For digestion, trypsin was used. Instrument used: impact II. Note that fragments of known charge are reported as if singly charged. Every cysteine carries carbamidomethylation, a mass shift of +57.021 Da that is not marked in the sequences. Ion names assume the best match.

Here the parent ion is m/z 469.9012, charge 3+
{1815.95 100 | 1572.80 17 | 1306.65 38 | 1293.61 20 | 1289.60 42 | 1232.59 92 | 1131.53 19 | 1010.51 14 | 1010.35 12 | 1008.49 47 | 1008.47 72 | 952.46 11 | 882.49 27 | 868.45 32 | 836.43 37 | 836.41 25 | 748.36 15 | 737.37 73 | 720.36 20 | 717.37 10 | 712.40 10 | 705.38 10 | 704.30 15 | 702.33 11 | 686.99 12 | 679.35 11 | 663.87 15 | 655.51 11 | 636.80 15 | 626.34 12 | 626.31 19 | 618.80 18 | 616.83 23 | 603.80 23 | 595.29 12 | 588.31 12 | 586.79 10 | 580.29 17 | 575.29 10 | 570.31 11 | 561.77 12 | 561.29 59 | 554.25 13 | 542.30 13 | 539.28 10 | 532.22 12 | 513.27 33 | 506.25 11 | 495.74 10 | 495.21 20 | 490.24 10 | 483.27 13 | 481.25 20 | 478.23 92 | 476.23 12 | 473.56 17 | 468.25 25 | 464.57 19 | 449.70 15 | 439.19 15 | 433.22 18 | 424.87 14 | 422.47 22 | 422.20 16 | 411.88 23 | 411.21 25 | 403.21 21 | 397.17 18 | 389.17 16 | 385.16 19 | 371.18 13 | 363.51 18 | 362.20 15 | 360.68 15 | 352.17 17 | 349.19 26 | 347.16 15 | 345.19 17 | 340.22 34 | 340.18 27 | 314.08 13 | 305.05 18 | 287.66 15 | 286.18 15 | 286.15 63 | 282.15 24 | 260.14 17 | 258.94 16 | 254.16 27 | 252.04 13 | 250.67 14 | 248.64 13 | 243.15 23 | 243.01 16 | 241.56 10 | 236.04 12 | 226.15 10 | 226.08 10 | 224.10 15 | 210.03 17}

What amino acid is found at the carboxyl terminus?
It is arginine (R).

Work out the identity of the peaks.
349.19 = y3, 476.23 = y8^2, 478.23 = y4, 495.74 = y9-H2O^2, 554.25 = b6-H2O, 561.29 = y10^2, 588.31 = y5-H2O, 737.37 = y6, 836.43 = y7, 1008.47 = y9, 1232.59 = y11-NH3, 1306.65 = y12

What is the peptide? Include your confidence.
#1 TGQLGDVMKESSR [secure]

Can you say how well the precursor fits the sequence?
Referenced to the computed m/z of 469.9014, the error is -0.4 ppm.